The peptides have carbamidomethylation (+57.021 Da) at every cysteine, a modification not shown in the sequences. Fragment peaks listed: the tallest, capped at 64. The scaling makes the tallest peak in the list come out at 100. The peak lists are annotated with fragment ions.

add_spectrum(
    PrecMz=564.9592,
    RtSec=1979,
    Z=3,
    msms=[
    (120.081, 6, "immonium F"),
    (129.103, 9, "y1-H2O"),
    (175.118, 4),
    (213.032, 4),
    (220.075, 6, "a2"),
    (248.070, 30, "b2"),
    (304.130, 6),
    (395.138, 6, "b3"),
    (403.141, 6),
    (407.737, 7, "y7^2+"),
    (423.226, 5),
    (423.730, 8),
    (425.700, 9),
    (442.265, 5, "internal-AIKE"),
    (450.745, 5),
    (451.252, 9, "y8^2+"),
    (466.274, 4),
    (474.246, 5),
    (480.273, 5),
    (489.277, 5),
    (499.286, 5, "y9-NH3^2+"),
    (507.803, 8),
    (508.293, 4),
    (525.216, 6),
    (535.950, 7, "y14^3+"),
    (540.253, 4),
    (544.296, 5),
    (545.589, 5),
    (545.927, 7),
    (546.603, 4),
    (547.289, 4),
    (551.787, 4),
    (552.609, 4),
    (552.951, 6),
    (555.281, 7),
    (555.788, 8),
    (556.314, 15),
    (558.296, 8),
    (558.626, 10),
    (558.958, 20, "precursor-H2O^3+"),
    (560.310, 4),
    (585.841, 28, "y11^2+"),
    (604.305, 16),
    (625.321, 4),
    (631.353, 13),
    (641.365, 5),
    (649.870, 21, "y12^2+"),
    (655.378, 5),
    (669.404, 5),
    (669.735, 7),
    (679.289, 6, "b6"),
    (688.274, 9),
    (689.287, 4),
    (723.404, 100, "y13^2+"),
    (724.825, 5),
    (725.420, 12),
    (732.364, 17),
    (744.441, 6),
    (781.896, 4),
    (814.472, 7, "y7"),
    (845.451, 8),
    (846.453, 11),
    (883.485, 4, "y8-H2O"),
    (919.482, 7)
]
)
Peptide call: SCFQGVLSPAIKEEK, probability 0.90
Mods: only the fixed ones
Intensity explained: 46%
Bond coverage: 7 of 14
Observed mass: 1691.856 Da
Residues the ladder does not order: G5-V6, P9-K15

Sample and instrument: Conditions of this sample: run type: standard. These are HCD spectra. Material: synthetic peptides.